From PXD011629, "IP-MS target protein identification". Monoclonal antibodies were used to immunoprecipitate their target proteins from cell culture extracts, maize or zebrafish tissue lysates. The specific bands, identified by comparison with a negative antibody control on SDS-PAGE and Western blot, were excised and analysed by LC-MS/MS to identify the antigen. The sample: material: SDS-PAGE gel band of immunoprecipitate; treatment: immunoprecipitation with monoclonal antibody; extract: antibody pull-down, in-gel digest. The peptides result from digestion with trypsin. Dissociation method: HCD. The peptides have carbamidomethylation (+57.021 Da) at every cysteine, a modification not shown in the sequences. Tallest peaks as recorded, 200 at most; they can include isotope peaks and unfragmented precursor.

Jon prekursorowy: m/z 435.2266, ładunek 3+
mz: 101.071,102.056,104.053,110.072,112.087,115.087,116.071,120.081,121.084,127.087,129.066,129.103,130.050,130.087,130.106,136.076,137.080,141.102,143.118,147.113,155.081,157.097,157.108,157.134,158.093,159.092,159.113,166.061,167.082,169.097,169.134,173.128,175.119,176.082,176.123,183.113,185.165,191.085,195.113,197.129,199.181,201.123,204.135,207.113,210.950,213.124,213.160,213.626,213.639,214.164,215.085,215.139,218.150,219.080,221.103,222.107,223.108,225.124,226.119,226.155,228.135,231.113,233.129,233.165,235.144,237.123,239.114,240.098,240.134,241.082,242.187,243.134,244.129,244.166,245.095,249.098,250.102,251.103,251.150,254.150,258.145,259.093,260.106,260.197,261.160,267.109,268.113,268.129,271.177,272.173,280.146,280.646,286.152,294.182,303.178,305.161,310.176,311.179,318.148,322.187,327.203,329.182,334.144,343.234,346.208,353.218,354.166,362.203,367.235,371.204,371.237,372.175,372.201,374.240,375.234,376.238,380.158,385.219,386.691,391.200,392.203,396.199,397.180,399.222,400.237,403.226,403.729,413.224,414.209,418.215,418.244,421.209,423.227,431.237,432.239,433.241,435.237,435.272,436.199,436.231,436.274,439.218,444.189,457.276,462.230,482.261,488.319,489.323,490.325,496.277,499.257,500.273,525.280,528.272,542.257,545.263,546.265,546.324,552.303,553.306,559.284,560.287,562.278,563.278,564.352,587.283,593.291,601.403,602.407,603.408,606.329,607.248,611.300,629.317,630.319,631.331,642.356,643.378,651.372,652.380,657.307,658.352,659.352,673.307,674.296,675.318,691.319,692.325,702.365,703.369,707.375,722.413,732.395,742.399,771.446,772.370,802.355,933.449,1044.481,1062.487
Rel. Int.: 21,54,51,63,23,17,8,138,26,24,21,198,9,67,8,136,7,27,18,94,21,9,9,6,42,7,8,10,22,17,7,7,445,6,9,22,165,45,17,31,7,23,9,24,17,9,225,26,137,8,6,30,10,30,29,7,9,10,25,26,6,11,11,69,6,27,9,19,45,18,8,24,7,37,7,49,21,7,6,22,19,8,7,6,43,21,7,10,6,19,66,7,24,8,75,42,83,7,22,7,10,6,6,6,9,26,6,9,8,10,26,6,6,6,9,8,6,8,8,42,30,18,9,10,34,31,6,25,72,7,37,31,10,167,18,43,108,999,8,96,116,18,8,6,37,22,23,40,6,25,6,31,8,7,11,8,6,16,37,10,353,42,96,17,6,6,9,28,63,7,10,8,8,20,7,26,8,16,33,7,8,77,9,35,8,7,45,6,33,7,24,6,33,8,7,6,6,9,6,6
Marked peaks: [(175.119, "y1 +R"), (303.178, "y2 +Q"), (431.237, "y3 +Q"), (562.278, "y4 +M"), (691.319, "y5 +E"), (933.449, "y7 +LE"), (1062.487, "y8 +E"), (242.187, "b2 +IK"), (742.399, "b6"), (157.108, "y1-H2O"), (158.093, "y1-NH3"), (286.152, "y2-NH3"), (413.224, "y3-H2O"), (414.209, "y3-NH3"), (673.307, "y5-H2O"), (674.296, "y5-NH3"), (802.355, "y6-H2O"), (1044.481, "y8-H2O"), (587.283, "y9-NH3²⁺"), (353.218, "b3-H2O"), (343.234, "a3"), (354.166, "internal ELE-H2O"), (372.175, "internal ELE"), (500.273, "internal KELE"), (101.071, "immonium Q"), (102.056, "immonium E"), (104.053, "immonium M"), (112.087, "immonium R-NH3"), (176.123, "y1 13C"), (432.239, "y3 13C"), (563.278, "y4 13C"), (692.325, "y5 13C")]
Interpretation: IKELEEMQQR
Estimated probability: 0.98
Runners-up: none in contention
Calculated mass: 1302.6602 Da
Intensity explained: 19%
Source protein: Differentially expressed in FDCP 6 homolog (DEF6, Q9H4E7)
Position in protein: 428-437
Neutral mass: 1302.658 Da